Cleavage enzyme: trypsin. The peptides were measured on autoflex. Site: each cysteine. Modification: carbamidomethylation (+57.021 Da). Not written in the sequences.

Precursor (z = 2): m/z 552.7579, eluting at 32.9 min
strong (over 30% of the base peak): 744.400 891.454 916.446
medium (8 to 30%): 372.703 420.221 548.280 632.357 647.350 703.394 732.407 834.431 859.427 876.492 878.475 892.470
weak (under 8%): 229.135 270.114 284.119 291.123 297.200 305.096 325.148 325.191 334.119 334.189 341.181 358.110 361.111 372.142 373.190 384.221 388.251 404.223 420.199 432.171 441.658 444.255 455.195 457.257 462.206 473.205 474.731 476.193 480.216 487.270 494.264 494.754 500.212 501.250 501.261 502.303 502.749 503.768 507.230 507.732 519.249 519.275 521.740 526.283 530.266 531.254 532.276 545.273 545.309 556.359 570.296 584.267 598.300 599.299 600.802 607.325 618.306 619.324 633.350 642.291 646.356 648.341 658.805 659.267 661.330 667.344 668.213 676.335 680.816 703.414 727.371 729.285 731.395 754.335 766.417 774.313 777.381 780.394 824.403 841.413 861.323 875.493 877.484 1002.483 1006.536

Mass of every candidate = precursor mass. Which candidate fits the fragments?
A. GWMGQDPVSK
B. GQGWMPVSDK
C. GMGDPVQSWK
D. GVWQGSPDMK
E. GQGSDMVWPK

Answer: C
Matched b and y ions by option: 1 for A, 1 for B, 7 for C, 0 for D and 0 for E.

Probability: 99%
Peak identities: y6^2 = 372.703 | y3 = 420.221 | y4-H2O = 530.266 | y4-NH3 = 531.254 | y4 = 548.280 | y5 = 647.350 | y6-NH3 = 727.371 | y6 = 744.400 | y7-H2O = 841.413 | y7 = 859.427 | y8 = 916.446